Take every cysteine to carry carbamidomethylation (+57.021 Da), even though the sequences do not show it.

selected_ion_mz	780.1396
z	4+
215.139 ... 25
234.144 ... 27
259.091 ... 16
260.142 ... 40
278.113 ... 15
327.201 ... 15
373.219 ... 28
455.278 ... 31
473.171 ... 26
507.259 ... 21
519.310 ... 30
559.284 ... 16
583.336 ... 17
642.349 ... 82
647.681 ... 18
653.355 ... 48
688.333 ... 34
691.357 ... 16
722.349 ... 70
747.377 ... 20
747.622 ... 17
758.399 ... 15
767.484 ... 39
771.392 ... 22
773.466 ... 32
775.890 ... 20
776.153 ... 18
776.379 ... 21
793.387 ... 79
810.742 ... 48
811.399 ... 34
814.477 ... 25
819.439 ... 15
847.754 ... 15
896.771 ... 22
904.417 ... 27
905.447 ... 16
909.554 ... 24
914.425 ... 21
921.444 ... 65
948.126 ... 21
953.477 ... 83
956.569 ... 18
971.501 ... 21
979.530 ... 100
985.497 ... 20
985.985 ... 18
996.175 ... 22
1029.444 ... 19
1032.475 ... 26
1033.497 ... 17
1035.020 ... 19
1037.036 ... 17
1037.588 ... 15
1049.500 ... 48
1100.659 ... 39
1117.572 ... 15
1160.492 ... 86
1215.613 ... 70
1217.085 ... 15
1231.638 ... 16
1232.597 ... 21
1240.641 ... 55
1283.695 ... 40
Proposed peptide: MKGLEEPEMDPKSRDLLVQQASQCLSK - near certain, 99%
Chemical formula: C130H221N37O45S3; Monoisotopic mass: 3116.5304 Da; Precursor error: -0.4 ppm; Backbone bonds with an ion: 15 of 26; Protein's organism: Mus musculus; Order not fixed by the main ion series: G3-L4, P7-E8, P11-L17, S22-Q23, C24-L25, S26-K27
Labelled peaks: 234.144 (y2), 259.091 (internal EE), 260.142 (b2), 473.171 (internal PEMD), 507.259 (y4), 559.284 (b5), 653.355 (y17(3+)), 688.333 (b6), 722.349 (y6), 747.377 (y26(4+)), 747.622 (y26(4+) iso1), 775.890 (p-NH3(4+)), 776.153 (p-NH3(4+) iso1), 793.387 (y7), 810.742 (y21(3+)), 896.771 (y23(3+)), 904.417 (y8-NH3), 914.425 (b8), 921.444 (y8), 953.477 (y25(3+)), 979.530 (y17(2+)), 985.497 (b17(2+)), 985.985 (b17(2+) iso1), 996.175 (y26(3+)), 1032.475 (y9-NH3), 1035.020 (b18(2+)), 1037.036 (y18(2+)), 1049.500 (y9), 1160.492 (b10), 1215.613 (y21(2+))

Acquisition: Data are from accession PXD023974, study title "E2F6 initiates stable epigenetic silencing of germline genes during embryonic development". This sample is of Mus musculus origin. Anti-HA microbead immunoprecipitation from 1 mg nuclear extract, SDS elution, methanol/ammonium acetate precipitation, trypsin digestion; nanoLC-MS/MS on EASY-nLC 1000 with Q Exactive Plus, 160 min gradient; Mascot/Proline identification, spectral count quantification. Sample conditions: strain: E14TG2a embryonic stem cells; material: nuclear extract; genotype: 3xHA-E2F6 expressing; treatment: anti-HA immunoprecipitation. The data come from Q Exactive Plus.